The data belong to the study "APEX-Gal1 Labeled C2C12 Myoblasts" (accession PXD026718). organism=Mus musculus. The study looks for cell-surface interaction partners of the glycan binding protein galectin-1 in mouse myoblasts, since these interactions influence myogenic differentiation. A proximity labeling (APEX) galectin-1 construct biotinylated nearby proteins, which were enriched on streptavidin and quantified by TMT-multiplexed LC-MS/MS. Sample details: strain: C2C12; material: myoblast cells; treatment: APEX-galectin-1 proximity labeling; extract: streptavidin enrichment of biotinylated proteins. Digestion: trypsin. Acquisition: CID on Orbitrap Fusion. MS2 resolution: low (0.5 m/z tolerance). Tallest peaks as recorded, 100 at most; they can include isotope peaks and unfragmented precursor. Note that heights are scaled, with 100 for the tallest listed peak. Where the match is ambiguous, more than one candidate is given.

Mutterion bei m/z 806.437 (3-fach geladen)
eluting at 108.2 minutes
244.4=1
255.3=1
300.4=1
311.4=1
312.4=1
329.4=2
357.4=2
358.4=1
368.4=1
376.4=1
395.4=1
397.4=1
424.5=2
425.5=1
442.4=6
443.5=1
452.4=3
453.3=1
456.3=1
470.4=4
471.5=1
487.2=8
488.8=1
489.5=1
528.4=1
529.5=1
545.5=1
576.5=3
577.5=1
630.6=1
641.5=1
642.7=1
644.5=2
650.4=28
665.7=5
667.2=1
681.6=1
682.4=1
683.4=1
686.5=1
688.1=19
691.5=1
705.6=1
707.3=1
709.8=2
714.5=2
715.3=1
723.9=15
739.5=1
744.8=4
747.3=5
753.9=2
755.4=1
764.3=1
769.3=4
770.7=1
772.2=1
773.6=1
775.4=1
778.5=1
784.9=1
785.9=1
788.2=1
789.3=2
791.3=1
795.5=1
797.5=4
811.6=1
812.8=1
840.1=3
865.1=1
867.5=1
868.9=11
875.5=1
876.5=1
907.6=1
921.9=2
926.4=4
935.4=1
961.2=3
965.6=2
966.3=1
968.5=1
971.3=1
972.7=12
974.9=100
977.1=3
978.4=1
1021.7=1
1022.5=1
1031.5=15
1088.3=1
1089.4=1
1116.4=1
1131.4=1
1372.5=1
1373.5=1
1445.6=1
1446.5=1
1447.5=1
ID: GEGILPDGGEYK[+229.1629]PPSDSLK[+229.1629] (near certain, 99%)
Modified residues: a TMT 6/10/11-plex tag on K12 and a TMT 6/10/11-plex tag on K19 | Formula: C102[13C]8H175N23[15N]2O35 | Theoretical neutral mass: 2416.2892 Da | Explained intensity: 72% | Bond coverage: 10 of 18 | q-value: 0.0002 | Neutral mass: 2416.289 Da
Explained peaks:
576.5	y3 +SLK[+229.1629]
972.7	y7
487.2	y7++
665.7	y8++ +K[+229.1629]
747.3	y9++ +Y
840.1	y11++ +GE
868.9	y12++ +G
926.4	y13++ +D
974.9	y14++ +P
650.4	y14+++
1031.5	y15++ +L
688.1	y15+++
744.8	y17+++ +GI
357.4	b4
470.4	b5 +L
921.9	b16++
452.4	b5-H2O
442.4	a5
358.4	b4 isotope
453.3	b5-H2O isotope
471.5	b5 isotope
577.5	y3 isotope